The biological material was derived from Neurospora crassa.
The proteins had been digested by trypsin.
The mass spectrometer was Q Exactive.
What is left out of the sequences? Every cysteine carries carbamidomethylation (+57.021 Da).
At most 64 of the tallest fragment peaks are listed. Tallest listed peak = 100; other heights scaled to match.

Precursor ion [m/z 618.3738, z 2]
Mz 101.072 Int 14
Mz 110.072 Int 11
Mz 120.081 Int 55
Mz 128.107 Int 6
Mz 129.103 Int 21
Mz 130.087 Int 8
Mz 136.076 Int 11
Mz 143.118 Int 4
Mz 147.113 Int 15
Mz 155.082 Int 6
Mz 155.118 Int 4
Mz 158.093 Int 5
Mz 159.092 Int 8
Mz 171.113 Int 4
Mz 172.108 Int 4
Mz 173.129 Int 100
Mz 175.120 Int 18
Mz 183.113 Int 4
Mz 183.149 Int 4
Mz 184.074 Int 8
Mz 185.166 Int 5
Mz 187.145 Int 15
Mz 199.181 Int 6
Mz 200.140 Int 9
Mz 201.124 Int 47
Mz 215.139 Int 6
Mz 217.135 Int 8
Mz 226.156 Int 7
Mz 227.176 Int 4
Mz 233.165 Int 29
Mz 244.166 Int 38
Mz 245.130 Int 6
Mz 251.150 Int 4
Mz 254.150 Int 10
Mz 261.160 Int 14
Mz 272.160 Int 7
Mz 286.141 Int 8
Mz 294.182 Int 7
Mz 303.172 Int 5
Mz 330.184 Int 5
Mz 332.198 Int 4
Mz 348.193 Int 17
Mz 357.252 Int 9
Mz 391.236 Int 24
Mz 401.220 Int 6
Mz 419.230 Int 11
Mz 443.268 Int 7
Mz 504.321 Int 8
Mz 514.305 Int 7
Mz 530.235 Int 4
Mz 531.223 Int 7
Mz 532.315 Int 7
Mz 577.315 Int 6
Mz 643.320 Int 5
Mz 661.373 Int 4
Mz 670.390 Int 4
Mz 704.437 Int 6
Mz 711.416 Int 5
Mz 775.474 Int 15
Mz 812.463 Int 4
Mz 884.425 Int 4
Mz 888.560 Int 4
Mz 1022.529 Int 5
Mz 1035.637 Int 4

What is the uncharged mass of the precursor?
The calculation (m/z − 1.00728) × 2 returns 1234.733 Da.

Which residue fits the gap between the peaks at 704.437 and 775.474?
With a residue mass of 71.037, alanine (A) matches the gap of 71.037.

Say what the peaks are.
- y1 +K, 147.113
- y2 +P, 244.166
- y3 +L, 357.252
- y4 +F, 504.321
- y6 +SL, 704.437
- y7 +A, 775.474
- y8 +I, 888.560
- y9 +F, 1035.637
- b2 +TV, 201.124
- b3 +F, 348.193
- b5 +IA, 532.315
- y1-H2O, 129.103
- y1-NH3, 130.087
- y2-H2O, 226.156
- b2-H2O, 183.113
- b3-H2O, 330.184
- b4-H2O, 443.268
- b5-H2O, 514.305
- a2, 173.129
- internal FI-CO, 233.165
- internal IAS-H2O, 254.150
- internal FI, 261.160
- internal IAS, 272.160
- internal FIA, 332.198
- internal FIAS, 419.230
- imm(F), 120.081

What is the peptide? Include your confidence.
TVFIASLFLPK
How sure: 0.99
Alternatives: -

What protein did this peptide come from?
Trehalose phosphate synthase (NCU00793, Q7SFT8), residues 2 to 12.